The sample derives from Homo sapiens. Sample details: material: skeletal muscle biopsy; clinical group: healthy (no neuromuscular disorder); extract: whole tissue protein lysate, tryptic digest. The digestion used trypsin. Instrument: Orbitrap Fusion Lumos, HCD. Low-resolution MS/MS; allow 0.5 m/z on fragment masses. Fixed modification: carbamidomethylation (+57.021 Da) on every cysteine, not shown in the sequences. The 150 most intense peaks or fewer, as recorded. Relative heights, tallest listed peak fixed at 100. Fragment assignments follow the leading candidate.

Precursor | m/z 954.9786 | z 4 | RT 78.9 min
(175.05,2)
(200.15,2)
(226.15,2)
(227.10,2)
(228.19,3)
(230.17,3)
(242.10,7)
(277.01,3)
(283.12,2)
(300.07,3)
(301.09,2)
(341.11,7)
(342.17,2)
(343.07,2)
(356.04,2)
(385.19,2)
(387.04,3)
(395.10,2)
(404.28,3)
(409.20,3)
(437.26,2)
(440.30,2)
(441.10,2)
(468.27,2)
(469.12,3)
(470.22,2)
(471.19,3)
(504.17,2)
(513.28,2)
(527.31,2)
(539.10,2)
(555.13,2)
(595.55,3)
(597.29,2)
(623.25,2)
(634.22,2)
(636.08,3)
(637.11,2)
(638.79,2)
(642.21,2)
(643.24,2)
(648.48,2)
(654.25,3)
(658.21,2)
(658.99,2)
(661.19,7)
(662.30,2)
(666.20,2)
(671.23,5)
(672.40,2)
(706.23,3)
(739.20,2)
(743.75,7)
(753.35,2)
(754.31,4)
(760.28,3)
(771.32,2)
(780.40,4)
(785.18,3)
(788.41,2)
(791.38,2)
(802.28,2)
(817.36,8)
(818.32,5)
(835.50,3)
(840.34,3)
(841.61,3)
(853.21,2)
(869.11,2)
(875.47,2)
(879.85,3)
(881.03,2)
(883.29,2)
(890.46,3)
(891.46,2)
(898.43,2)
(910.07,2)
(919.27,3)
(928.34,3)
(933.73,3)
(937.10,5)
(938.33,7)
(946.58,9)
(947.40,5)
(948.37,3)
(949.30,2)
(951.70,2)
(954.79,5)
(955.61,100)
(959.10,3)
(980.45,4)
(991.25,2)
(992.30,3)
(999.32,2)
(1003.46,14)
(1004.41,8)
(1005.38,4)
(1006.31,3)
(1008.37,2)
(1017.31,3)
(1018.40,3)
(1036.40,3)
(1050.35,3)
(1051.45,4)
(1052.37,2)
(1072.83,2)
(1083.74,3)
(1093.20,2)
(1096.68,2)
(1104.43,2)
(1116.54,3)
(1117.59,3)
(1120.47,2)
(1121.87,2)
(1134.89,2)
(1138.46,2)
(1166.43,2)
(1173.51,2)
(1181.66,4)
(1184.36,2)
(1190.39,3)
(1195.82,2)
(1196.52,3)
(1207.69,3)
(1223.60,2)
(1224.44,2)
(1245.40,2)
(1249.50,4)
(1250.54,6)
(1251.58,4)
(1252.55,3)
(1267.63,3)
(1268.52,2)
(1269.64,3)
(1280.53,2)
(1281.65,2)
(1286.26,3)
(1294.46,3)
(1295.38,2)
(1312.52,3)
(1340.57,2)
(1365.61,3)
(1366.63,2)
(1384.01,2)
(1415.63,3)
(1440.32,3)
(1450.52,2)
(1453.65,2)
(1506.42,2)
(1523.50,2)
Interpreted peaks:
- y6, 661.19
- y7 +V, 760.28
- y9 +GE, 946.58
- y10 +G, 1003.46
- y11 +I, 1116.54
- y20++, 1096.68
- y22++ +AV, 1181.66
- y27++, 1440.32
- b2 +LQ, 242.10
- b3 +V, 341.11
- b4 +V, 440.30
- b7 +QAD, 754.31
- b9 +IA, 938.33
- b13, 1340.57
- b24++, 1269.64
- y6-H2O, 643.24
- y9-H2O, 928.34
- y6 13C, 662.30
- y9 13C, 947.40
- y10 13C, 1004.41
- y11 13C, 1117.59
Top hit: LQVVQADIASIDSDAVVHPTN[Deamidated]TDFYIGGEVGNTLEK
Conf.: tentative, 60%
Close rivals: LQVVQADIASIDSDAVVHPTNTDFYIGGEVGNTLEK picked at isotope +1 (speculative, 15%)
Deamidation and a 13C precursor both add about 1 Da.
Neutral mass: 3815.885 Da